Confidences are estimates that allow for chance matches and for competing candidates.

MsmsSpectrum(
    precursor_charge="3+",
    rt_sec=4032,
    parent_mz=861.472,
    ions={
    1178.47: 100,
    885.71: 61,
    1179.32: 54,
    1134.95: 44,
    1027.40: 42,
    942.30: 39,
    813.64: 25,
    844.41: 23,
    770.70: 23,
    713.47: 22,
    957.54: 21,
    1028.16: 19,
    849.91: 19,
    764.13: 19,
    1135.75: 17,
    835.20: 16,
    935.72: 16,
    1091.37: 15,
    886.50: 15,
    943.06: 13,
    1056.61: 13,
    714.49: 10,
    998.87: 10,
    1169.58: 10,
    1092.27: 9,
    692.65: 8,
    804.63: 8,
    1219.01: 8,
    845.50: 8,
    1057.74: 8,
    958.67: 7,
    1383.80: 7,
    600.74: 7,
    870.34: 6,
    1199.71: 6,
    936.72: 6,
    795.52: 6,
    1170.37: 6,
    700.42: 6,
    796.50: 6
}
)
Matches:
* NLSSQGLITERPMVVIMPLNEIK - confident
Molecular formula: C113H196N30O34S2
Theoretical neutral mass: 2581.3972 Da
Intensity explained: 73%
Backbone bonds with an ion: 14 of 22
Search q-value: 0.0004
Measured neutral mass: 2581.394 Da
Order not shown by the fragments: N1-L2, P12-V14, P18-K23
Fragment ions:
y6 713.47
y7 844.41
y8 957.54
y9 1056.61
y12 1383.80
y12 2+ 692.65
y13 2+ 770.70
y14 2+ 835.20
y15 2+ 885.71
y16 2+ 942.30
y17 2+ 998.87
y18 2+ 1027.40
y19 2+ 1091.37
y20 2+ 1134.95
y21 2+ 1178.47
b7 700.42
b11 1199.71
b14 2+ 764.13
b15 2+ 813.64
b17 2+ 935.72
b8-H2O 795.52
b15-H2O 2+ 804.63
y7 iso1 845.50
y8 iso1 958.67
y9 iso1 1057.74

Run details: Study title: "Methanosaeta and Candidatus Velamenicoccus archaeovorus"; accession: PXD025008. Sample details: run type: fraction series; organism: Methanosaeta and Candidatus Velamenicoccus archaeovorus (enrichment culture); material: cells; medium: methanogenic medium with limonene as carbon source; fraction: gel slice 10. Proteins were cut into peptides with trypsin. The mass spectrometer used was LTQ Orbitrap Velos, with CID as the fragmentation method. Fragment tolerance: 0.5 m/z.